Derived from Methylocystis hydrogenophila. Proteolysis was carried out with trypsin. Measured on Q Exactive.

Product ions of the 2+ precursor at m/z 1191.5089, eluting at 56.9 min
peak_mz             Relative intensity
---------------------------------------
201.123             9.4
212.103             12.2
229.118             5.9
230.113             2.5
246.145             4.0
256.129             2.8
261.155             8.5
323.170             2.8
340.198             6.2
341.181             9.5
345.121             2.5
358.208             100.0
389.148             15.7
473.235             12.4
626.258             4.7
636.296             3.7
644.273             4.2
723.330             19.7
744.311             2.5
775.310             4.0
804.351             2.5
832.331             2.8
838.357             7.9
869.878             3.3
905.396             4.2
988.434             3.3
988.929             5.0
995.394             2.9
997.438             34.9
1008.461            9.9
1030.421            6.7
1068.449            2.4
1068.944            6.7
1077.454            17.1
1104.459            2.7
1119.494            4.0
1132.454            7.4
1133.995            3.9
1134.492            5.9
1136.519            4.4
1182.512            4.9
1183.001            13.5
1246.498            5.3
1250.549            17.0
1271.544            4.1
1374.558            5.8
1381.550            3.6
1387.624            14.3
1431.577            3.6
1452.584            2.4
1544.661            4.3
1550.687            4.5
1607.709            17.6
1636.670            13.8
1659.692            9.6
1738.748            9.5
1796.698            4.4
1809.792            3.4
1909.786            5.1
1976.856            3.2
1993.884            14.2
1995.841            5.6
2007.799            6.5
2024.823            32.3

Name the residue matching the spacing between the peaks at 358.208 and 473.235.
That is a gap of 115.027, so it matches aspartate (D) (residue mass 115.027).

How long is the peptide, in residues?
A total of 21 residues.

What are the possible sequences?
DIC[Carbamidomethyl]PSAMGYHNQGLDSYDPNK
Estimated probability: 99%
Runners-up: none in contention

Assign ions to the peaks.
m/z 261.155: y2+
m/z 358.208: y3+
m/z 473.235: y4+
m/z 636.296: y5+
m/z 723.330: y6+
m/z 838.357: y7+
m/z 1008.461: y9+
m/z 1136.519: y10+
m/z 1387.624: y12+
m/z 1550.687: y13+
m/z 1607.709: y14+
m/z 804.351: y14++
m/z 1738.748: y15+
m/z 869.878: y15++
m/z 1809.792: y16+
m/z 905.396: y16++
m/z 1993.884: y18+
m/z 997.438: y18++
m/z 1077.454: y19++
m/z 1133.995: y20++
m/z 229.118: b2+
m/z 389.148: b3+
m/z 644.273: b6+
m/z 775.310: b7+
m/z 832.331: b8+
m/z 995.394: b9+
m/z 1132.454: b10+
m/z 1246.498: b11+
m/z 1374.558: b12+
m/z 1431.577: b13+
m/z 1544.661: b14+
m/z 1659.692: b15+
m/z 1909.786: b17+
m/z 2024.823: b18+
m/z 340.198: y3-H2O+
m/z 341.181: y3-NH3+
m/z 1119.494: y10-NH3+
m/z 1976.856: y18-NH3+
m/z 988.434: y18-H2O++
m/z 988.929: y18-NH3++
m/z 1068.449: y19-H2O++
m/z 1068.944: y19-NH3++
m/z 626.258: b6-H2O+
m/z 2007.799: b18-NH3+
m/z 201.123: a2+
m/z 1104.459: a10+
m/z 1182.512: parent-H2O++
m/z 1183.001: parent-NH3++
m/z 212.103: internal-PN
m/z 256.129: internal-PSA
m/z 345.121: internal-C[Carbamidomethyl]PS
m/z 1134.492: y20++ iso1

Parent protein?
PQQ-dependent dehydrogenase, methanol/ethanol family (F7D13_08115, A0ABX6EHT5, Methylocystis rosea), residues 411 to 431 (shared; other genes: 1).

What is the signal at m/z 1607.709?
You are looking at y14+ at m/z 1607.709, which corresponds to the last 14 residues (GYHNQGLDSYDPNK), charge 1+.